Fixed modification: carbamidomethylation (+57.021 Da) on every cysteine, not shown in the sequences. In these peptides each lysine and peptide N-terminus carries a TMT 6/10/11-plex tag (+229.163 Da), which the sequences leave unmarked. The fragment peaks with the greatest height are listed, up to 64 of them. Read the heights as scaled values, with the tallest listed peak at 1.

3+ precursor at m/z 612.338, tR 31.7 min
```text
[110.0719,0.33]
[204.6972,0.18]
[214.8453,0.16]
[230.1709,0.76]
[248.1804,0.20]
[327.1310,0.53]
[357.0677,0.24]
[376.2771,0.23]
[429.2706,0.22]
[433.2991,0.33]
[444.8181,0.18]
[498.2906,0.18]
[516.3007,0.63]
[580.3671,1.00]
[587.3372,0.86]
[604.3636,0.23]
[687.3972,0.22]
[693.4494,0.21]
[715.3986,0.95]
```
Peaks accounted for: y1 +K (376.2771); y2 +G (433.2991); y3 +F (580.3671); y4 +I (693.4494); b2 +AQ (429.2706); b3 +S (516.3007); b4 +A (587.3372); b5 +Q (715.3986); b3-H2O (498.2906); a5 (687.3972); int. PGGD (327.1310); tag ion (230.1709)
Best hit: AQSAQPGGDTIFGK
How sure: near certain
Mods: only the fixed ones; Intensity explained: 80%; Bonds covered: 8 of 13; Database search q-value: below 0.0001; Species: Danio rerio

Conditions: The sample was sourced from Danio rerio. Experimental condition: material: testis; time: 21 days exposure. The protease here was trypsin. Acquisition was done on Q Exactive.